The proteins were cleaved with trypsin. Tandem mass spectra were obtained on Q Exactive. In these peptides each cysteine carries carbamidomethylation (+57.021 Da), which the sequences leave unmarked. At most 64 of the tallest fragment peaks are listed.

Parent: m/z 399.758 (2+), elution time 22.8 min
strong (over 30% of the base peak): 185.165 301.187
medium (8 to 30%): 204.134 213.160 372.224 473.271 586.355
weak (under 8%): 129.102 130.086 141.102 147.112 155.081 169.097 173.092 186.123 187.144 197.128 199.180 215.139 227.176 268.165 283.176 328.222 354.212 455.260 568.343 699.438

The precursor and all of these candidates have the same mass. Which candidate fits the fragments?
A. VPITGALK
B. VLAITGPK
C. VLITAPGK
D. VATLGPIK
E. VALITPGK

C (VLITAPGK).

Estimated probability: 0.99
Peak labels:
301.19 → y3
185.17 → a2
586.36 → y6
213.16 → b2
473.27 → y5
372.22 → y4
204.13 → y2
147.11 → y1
283.18 → y3-H2O
199.18 → LI-CO internal
699.44 → y7
129.10 → y1-H2O
197.13 → IT-H2O internal
173.09 → TA internal
186.12 → y2-H2O
568.34 → y6-H2O
155.08 → PG internal
215.14 → IT internal
354.21 → y4-H2O
227.18 → LI internal
169.10 → AP internal
130.09 → y1-NH3
187.14 → IT-CO internal
455.26 → y5-H2O
328.22 → LIT internal
141.10 → AP-CO internal